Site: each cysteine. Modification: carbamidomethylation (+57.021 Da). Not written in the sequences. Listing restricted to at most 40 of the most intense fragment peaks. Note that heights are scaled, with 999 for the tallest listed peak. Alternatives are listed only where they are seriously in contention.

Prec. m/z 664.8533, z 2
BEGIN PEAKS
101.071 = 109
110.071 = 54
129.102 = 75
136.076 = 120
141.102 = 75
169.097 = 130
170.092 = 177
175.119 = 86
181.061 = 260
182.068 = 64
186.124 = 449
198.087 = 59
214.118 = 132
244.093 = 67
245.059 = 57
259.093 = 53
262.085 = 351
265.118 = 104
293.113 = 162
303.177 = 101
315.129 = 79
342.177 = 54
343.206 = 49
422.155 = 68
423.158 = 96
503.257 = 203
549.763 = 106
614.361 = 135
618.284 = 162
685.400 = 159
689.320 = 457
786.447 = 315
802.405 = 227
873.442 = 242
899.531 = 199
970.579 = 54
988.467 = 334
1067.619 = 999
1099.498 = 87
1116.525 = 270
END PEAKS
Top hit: NM[Oxidation]PALTAGTLPAR - secure, 99%
PTMs: oxidation on M2
Formula: C56H97N17O18S
Calculated monoisotopic mass: 1327.6918 Da
Error: +0.2 ppm
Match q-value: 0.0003
Order taken from the database: N1-M2, P3-A4, G8-L10, P11-A12
Peak identities:
mz,ion
1067.62,y11
262.09,b2
786.45,y8
899.53,y9
685.40,y7
614.36,y6
175.12,y1
198.09,b2-CH4SO
245.06,b2-NH3
343.21,y3

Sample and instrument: Proteins were cut into peptides with trypsin. The software merged each recognised isotope cluster into one peak at charge 1.